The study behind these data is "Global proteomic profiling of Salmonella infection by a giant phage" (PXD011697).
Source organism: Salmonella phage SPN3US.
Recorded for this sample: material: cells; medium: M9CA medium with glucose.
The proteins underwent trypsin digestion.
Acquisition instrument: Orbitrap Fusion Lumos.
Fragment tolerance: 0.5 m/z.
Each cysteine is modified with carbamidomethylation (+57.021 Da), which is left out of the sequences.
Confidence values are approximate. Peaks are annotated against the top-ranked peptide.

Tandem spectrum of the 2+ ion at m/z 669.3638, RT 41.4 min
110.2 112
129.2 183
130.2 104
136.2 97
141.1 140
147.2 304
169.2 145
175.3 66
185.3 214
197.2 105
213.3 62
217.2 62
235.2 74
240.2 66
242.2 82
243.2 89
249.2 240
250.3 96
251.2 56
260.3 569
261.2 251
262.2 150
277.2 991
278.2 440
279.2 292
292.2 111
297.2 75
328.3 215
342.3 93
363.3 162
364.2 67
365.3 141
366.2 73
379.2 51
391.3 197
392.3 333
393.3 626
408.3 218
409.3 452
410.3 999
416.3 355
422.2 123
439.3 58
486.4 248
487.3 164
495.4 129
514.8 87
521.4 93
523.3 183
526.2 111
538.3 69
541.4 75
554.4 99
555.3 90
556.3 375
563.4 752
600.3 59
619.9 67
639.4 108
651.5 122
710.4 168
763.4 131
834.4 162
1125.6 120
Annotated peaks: 147.2: y1 +K | 416.3: y4 +PGD | 600.3: y6 +IA | 763.4: y7 +Y | 834.4: y8 +A | 514.8: y10 2+ +GH | 1125.6: y11 +P | 563.4: y11 2+ | 619.9: y12 2+ +L | 213.3: b2 +VL | 129.2: y1-H2O | 292.2: b3-H2O | 185.3: a2 | 486.4: b5-H2O or y9 2+ | 110.2: imm. H | 136.2: imm. Y
Possible peptides:
1. VLPGHAYIAPGDK - very high, 99%
Modified residues: none | Chemical formula: C62H96N16O17 | Theoretical neutral mass: 1336.7139 Da | Explained intensity: 24% | Backbone bonds with an ion: 8 of 12 | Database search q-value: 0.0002 | Neutral mass: 1336.713 Da | Order not fixed by the main ion series: G4-H5, I8-A9, P10-D12